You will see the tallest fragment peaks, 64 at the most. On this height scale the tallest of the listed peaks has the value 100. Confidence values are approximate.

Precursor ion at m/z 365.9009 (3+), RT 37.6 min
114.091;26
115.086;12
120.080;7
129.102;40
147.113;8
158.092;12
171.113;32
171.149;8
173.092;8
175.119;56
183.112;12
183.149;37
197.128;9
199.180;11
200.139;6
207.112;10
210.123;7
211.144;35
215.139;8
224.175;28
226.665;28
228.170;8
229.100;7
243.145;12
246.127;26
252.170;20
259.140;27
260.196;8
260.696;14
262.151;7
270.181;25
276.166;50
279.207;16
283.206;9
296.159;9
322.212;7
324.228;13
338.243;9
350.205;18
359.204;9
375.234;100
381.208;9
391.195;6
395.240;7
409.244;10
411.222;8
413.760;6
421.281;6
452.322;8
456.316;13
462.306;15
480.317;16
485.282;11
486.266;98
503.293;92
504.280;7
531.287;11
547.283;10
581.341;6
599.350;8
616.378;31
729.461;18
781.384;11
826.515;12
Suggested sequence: (+42.01)-VKPLLQVTR
Confidence: 99%
Close rivals: none found
Calculated monoisotopic mass: 1094.6812 Da; Bond coverage: 7 of 8; Precursor neutral mass: 1094.681 Da; Order taken from the database: V1-K2
Ions assigned:
114.091;26 a1
115.086;12 unassigned
120.080;7 unassigned
129.102;40 unassigned
147.113;8 unassigned
158.092;12 y1-NH3
171.113;32 unassigned
171.149;8 unassigned
173.092;8 unassigned
175.119;56 y1
183.112;12 unassigned
183.149;37 PL-CO internal
197.128;9 unassigned
199.180;11 unassigned
200.139;6 unassigned
207.112;10 unassigned
210.123;7 unassigned
211.144;35 PL internal
215.139;8 unassigned
224.175;28 unassigned
226.665;28 unassigned
228.170;8 unassigned
229.100;7 unassigned
243.145;12 y4-H2O^2
246.127;26 unassigned
252.170;20 b2-H2O
259.140;27 y2-NH3
260.196;8 unassigned
260.696;14 unassigned
262.151;7 unassigned
270.181;25 b2
276.166;50 y2
279.207;16 unassigned
283.206;9 unassigned
296.159;9 unassigned
322.212;7 unassigned
324.228;13 PLL internal
338.243;9 unassigned
350.205;18 b3-NH3
359.204;9 unassigned
375.234;100 y3
381.208;9 unassigned
391.195;6 unassigned
395.240;7 unassigned
409.244;10 unassigned
411.222;8 unassigned
413.760;6 y7^2
421.281;6 unassigned
452.322;8 a4
456.316;13 unassigned
462.306;15 b4-H2O
480.317;16 b4
485.282;11 y4-H2O
486.266;98 y4-NH3
503.293;92 y4
504.280;7 unassigned
531.287;11 unassigned
547.283;10 unassigned
581.341;6 unassigned
599.350;8 y5-NH3
616.378;31 y5
729.461;18 y6
781.384;11 unassigned
826.515;12 y7

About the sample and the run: The specimen is from Homo sapiens. Recorded for this sample: clinical group: histologically normal; time: adult; material: urinary bladder; extract: SDS-PAGE gel protein fractionation; method: gel fractionation, LTQ Orbitrap Elite; fraction: 04. Enzymatic digestion was performed using trypsin. For these spectra the fragmentation method was HCD.